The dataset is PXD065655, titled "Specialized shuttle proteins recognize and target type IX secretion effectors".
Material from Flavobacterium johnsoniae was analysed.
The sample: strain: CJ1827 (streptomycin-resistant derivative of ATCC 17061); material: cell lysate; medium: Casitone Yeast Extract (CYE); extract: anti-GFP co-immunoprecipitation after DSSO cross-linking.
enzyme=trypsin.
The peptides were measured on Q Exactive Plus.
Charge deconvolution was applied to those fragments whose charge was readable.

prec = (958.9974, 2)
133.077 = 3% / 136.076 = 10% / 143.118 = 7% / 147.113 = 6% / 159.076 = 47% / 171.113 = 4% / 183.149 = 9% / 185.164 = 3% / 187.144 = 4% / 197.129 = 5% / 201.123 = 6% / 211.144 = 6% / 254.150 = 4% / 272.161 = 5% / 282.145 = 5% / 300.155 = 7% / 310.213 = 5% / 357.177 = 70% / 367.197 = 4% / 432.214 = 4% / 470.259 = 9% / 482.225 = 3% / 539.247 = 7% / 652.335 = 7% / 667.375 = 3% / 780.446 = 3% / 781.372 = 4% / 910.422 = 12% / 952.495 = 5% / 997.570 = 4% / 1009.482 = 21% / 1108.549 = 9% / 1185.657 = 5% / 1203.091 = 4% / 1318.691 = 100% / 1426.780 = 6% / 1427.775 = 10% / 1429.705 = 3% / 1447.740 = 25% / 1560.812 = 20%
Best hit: AVE[Carbamidomethyl]LEPLVVEELGDYGK
Match confidence: favoured, 70%
Close rivals: [Carbamidomethyl]-AVELEPLVVEELGDYGK, outside chance, 15%
From protein: Tetratricopeptide repeat-containing protein (SAMN05444388_1117, A0A1M5T6F1); Position in protein: 375-391; Precursor neutral mass: 1915.980 Da
Fragment matches for the leading candidate: Imm-Y at 136.08, a2 at 143.12, y1 at 147.11, b2 at 171.11, internal-PL-CO at 183.15, internal-PL at 211.14, internal-E[Carbamidomethyl]L-CO at 272.16, internal-E[Carbamidomethyl]L-H2O at 282.15, internal-E[Carbamidomethyl]L at 300.16, internal-PLV at 310.21, b3 at 357.18, y3 at 367.20, b4 at 470.26, y4 at 482.23, y5 at 539.25, y6 at 652.34, y7 at 781.37, y8 at 910.42, y9 at 1009.48, y10 at 1108.55, y12 at 1318.69, y13-H2O at 1429.71, y13 at 1447.74, y14 at 1560.81